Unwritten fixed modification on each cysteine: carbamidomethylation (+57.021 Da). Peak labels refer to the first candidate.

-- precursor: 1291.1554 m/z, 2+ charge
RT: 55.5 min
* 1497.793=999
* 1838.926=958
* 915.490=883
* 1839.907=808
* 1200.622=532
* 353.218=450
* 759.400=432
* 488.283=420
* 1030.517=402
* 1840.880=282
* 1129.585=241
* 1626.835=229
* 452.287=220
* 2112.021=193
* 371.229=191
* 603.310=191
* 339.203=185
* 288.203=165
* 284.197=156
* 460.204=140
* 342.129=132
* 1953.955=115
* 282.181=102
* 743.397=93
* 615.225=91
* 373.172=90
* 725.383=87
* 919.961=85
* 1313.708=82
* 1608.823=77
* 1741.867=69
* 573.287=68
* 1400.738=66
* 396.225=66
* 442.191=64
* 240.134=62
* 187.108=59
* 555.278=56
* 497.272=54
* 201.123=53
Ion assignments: 288.203 = y2; 488.283 = y4; 603.310 = y5; 759.400 = y7; 915.490 = y9; 1030.517 = y10; 1129.585 = y11; 1200.622 = y12; 1313.708 = y13; 1400.738 = y14; 1497.793 = y15; 1626.835 = y16; 1741.867 = y17; 1838.926 = y18; 919.961 = y18 2+; 1953.955 = y19; 2112.021 = y21; 284.197 = b3; 371.229 = b4; 743.397 = b8; 1608.823 = y16-H2O; 353.218 = b4-H2O; 452.287 = b5-H2O; 725.383 = b8-H2O; 187.108 = internal SV; 201.123 = internal LS; 342.129 = internal PDE; 373.172 = internal VGTD
Proposed peptides: {"AVLSVGTDPDEPSIAVDGVGVDAEIR": "99%"}
PTMs: none
Formula: C110H181N29O42
Calculated monoisotopic mass: 2580.2919 Da
Mass error: +1.7 ppm
Matched intensity: 79%
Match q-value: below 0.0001
From protein: Cytidylate kinase (cmk, Q0RNI6)
Location: 86-111
Taxon: Frankia alni
Precursor neutral mass: 2580.296 Da

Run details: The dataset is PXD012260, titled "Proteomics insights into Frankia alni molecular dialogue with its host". The material is from Frankia alni ACN14a. Recorded for this sample: strain: ACN14a. The enzyme used for digestion was trypsin. The measurements were made on Q Exactive.